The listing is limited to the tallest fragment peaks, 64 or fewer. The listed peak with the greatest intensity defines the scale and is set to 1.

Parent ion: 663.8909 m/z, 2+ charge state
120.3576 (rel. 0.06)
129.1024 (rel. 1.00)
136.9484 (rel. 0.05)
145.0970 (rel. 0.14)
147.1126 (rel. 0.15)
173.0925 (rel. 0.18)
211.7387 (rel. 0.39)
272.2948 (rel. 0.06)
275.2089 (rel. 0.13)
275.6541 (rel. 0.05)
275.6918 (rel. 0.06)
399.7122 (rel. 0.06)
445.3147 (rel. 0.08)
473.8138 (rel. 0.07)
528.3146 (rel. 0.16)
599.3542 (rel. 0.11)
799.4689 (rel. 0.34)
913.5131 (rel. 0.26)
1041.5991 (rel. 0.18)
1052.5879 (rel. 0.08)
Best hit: TAIKNPQEAVKK
Estimated confidence: confident
Modified residues: none
Elemental formula: C58H103N17O18
Monoisotopic mass: 1325.7667 Da
Precursor mass error: +0.4 ppm
Protein match: Ribose import ATP-binding protein RbsA (rbsA, P36947)
Protein positions: 315-326
What each peak is:
129.1024: y1-H2O
145.0970: a2
147.1126: y1
173.0925: b2
275.2089: y2
445.3147: y4
528.3146: b5
799.4689: y7
913.5131: y8
1041.5991: y9

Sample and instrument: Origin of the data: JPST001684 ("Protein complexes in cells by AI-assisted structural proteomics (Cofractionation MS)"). Derived from Bacillus subtilis subsp. subtilis str. 168. Sample conditions: strain: 168. Enzyme used for proteolysis: trypsin. Spectra were acquired on Q Exactive.